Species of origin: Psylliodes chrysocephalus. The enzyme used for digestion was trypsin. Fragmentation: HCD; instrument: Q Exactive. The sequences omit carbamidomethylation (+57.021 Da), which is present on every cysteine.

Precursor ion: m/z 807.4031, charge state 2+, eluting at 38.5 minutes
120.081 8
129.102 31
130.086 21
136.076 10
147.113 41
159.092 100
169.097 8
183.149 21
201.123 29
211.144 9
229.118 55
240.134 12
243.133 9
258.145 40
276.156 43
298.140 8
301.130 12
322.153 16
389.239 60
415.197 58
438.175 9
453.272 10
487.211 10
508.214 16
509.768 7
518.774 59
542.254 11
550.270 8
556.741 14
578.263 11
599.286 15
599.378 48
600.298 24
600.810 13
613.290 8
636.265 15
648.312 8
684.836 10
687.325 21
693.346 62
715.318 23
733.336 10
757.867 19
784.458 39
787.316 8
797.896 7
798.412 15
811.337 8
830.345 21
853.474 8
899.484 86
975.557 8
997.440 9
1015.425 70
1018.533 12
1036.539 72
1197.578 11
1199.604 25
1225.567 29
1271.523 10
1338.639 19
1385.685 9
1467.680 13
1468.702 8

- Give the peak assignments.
  147.113 → y1 +K
276.156 → y2 +E
389.239 → y3 +L
599.378 → y5 +PI
784.458 → y7 +GQ
899.484 → y8 +N(deam)
1036.539 → y9 +H
518.774 → y9++
1199.604 → y10 +Y
1385.685 → y11 +W
693.346 → y11++
757.867 → y12++ +E
229.118 → b2 +VE
415.197 → b3 +W
578.263 → b4 +Y
715.318 → b5 +H
830.345 → b6 +N(deam)
1015.425 → b8 +GQ
508.214 → b8++
556.741 → b9++ +P
1225.567 → b10 +I
613.290 → b10++
1338.639 → b11 +L
1467.680 → b12 +E
129.102 → y1-H2O
130.086 → y1-NH3
258.145 → y2-H2O
1018.533 → y9-H2O
509.768 → y9-H2O++
684.836 → y11-NH3++
201.123 → a2
687.325 → a5
183.149 → int. PI-CO
211.144 → int. PI
243.133 → int. LE
301.130 → int. YH
438.175 → int. HN(deam)GQ
453.272 → int. PILE
487.211 → int. WYH
136.076 → imm Y
159.092 → imm W

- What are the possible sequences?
  VEWYHN(deam)GQPILEK
Confidence in the match: 0.99
Other contenders: -

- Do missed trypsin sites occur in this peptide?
  The peptide contains none.

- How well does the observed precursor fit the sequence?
  A theoretical m/z of 807.4016 puts the error at +1.9 ppm.

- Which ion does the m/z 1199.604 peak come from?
  Peak m/z 1199.604 -> y10: the last 10 residues (YHNGQPILEK), charge 1+.